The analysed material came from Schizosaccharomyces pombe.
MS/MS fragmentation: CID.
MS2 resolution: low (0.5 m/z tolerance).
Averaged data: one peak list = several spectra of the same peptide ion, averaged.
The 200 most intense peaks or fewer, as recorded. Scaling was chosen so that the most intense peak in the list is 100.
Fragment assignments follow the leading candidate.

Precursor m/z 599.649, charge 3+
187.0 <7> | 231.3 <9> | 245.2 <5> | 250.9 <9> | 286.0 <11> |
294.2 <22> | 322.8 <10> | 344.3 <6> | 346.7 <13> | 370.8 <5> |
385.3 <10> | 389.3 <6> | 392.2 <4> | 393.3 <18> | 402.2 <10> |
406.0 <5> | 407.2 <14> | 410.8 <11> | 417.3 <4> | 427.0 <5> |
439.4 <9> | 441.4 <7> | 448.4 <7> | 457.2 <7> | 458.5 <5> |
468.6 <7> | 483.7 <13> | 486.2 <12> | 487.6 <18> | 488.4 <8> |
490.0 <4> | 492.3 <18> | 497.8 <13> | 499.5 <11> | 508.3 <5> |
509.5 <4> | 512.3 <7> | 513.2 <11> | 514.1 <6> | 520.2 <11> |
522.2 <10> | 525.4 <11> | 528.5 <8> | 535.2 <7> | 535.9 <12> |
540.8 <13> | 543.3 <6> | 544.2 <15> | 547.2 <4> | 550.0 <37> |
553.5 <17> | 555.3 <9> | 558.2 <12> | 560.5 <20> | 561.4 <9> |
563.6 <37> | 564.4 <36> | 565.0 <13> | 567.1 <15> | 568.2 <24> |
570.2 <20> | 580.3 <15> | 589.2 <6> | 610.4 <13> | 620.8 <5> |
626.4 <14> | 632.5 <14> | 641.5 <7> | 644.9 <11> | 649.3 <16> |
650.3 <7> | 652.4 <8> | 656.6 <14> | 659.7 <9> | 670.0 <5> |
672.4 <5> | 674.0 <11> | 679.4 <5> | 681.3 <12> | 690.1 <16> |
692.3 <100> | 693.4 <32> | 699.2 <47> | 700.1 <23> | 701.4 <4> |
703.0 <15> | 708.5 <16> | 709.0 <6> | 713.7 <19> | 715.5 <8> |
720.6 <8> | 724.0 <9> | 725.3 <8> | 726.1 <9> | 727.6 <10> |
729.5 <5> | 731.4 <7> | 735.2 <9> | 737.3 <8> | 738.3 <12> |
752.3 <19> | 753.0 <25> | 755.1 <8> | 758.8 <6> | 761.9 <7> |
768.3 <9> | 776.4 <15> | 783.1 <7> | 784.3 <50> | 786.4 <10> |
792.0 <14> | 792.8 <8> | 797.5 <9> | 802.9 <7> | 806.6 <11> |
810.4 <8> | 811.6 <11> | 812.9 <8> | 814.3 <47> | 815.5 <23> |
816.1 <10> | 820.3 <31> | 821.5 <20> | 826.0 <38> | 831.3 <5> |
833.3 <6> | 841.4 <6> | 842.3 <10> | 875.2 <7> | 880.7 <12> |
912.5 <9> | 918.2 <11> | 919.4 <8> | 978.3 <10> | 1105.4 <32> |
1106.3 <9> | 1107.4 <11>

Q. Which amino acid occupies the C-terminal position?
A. Lysine, K.

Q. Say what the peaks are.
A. 294.2: y2, 393.3: y3, 410.8: y7++, 457.2: b4, 492.3: y8++, 522.2: y4, 550.0: y9++, 553.5: b9++, 568.2: b5-H2O, 681.3: b6-H2O, 692.3: y6, 693.4: y6 13C, 699.2: b6, 700.1: b6 13C, 703.0: b12++, 727.6: y12++, 752.3: b13++, 784.3: y13++, 814.3: b7, 820.3: y7, 826.0: b14++, 1105.4: b9, 1106.3: b9 13C

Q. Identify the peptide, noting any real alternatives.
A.
- TELLELDYQLGEVFK | very strong